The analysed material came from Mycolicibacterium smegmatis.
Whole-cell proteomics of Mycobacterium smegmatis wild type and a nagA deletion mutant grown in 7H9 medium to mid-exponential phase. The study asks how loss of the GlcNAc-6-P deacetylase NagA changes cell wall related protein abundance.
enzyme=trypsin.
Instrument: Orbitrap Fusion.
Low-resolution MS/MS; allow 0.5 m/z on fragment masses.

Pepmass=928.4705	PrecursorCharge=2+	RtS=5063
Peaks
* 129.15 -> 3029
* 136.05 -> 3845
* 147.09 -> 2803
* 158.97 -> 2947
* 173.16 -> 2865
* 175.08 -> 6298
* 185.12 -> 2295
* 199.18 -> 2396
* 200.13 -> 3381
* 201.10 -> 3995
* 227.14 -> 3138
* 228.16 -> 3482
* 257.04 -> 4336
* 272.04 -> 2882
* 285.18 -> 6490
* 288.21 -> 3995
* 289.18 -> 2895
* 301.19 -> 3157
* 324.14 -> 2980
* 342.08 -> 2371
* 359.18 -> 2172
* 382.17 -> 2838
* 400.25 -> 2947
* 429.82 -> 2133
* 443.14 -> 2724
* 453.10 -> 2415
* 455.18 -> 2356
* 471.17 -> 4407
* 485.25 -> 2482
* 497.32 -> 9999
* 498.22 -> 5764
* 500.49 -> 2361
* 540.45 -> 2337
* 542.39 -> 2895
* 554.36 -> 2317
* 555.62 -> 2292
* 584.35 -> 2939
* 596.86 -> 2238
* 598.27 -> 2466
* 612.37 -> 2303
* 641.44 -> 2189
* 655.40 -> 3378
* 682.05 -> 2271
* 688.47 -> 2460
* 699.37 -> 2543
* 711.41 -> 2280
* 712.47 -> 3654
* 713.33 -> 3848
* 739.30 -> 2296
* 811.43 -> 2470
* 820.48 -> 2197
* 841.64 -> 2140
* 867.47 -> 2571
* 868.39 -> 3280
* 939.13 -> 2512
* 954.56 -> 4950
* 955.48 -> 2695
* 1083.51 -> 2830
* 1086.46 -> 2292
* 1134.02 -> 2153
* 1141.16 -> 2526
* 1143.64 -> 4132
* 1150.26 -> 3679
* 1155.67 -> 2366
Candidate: HFWLEGPDGEVISTLR (prob. 99%)
Mods: none | Elemental formula: C85H126N22O25 | Monoisotopic mass: 1854.9264 Da | Error: -0.0 ppm | Matched intensity: 26% | From protein: ElaA protein (MSMEG_2614, A0QVL3) | Protein positions: 51-66 | Order not fixed by the main ion series: H1-F2, D8-E10, V11-T14
Peaks accounted for: Imm-W (158.97) | y1 (175.08) | a2 (257.04) | b2 (285.18) | y2 (288.21) | a3 (443.14) | b3 (471.17) | b4 (584.35) | y6 (688.47) | b5 (713.33) | b15²⁺ (841.64) | b7 (867.47) | y10 (1086.46) | y11 (1143.64)